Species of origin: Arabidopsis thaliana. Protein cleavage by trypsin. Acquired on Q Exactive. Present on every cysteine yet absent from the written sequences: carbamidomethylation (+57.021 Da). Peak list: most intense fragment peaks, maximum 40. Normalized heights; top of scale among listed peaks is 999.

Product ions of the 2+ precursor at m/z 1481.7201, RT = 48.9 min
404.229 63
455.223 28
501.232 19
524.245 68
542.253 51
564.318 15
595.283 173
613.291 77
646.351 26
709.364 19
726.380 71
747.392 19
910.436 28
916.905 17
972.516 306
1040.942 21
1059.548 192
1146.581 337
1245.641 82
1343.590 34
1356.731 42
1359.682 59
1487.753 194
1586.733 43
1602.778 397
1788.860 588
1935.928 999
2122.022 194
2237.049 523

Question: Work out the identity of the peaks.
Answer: 404.23 is y4, 455.22 is b4, 524.25 is b5-H2O, 542.25 is b5, 595.28 is b6-H2O, 613.29 is b6, 646.35 is y6, 709.36 is b7-NH3, 726.38 is b7, 747.39 is y7, 910.44 is b9-H2O, 972.52 is y9, 1059.55 is y10, 1146.58 is y11, 1245.64 is y12, 1359.68 is y13, 1487.75 is y14, 1586.73 is b14-NH3, 1602.78 is y15, 1788.86 is y16, 1935.93 is y17, 2122.02 is y19, 2237.05 is y20

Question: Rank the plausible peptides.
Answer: [+42.0106]-ANLNSAIDSVFWDQNVSSPQTLEGTAR
Certainty: near certain, 99%
Also possible: -

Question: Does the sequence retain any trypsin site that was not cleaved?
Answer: Zero.

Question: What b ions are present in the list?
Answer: b4, b5, b6 and b7.

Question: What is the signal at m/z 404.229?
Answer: The peak at m/z 404.229 comes from y4, that is, the last 4 residues (GTAR), charge 1+.

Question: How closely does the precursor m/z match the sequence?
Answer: Compared with the calculated m/z (1481.7125), the error amounts to +5.1 ppm.